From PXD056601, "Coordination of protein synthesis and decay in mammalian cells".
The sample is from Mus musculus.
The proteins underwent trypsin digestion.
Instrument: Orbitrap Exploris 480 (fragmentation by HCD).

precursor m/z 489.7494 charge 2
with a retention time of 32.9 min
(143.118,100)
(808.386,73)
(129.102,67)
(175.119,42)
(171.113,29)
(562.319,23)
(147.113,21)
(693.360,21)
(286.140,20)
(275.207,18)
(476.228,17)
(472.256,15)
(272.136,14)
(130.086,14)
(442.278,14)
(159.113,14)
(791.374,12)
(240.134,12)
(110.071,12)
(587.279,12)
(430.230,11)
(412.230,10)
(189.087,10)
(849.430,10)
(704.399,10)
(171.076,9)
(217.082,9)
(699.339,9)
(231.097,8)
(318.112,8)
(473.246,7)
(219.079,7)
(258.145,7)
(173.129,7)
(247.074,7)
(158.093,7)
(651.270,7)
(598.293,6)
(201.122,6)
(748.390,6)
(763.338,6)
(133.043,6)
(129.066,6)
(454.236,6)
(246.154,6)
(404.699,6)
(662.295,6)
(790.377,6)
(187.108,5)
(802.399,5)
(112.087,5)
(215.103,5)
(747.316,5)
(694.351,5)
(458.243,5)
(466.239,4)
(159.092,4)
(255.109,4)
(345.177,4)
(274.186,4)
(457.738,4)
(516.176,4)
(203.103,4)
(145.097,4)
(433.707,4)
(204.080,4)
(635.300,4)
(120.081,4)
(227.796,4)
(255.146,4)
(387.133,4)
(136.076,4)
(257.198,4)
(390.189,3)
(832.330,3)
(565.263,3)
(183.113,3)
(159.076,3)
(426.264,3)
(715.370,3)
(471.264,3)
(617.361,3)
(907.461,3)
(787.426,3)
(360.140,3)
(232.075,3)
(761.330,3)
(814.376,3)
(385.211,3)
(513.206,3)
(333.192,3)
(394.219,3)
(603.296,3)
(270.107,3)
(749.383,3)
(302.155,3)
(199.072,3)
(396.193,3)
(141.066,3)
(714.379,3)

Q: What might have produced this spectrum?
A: {"AVDMASEKK": "99%"}

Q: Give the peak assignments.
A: y1+ = 147.113 | y2+ = 275.207 | y5+ = 562.319 | y6+ = 693.360 | y7+ = 808.386 | y7++ = 404.699 | y8+ = 907.461 | y8++ = 454.236 | b2+ = 171.113 | b3+ = 286.140 | y1-H2O+ = 129.102 | y1-NH3+ = 130.086 | y2-H2O+ = 257.198 | y7-H2O+ = 790.377 | b8-H2O+ = 814.376 | a2+ = 143.118 | a3+ = 258.145 | internal-DMA = 318.112 | internal-SEK = 345.177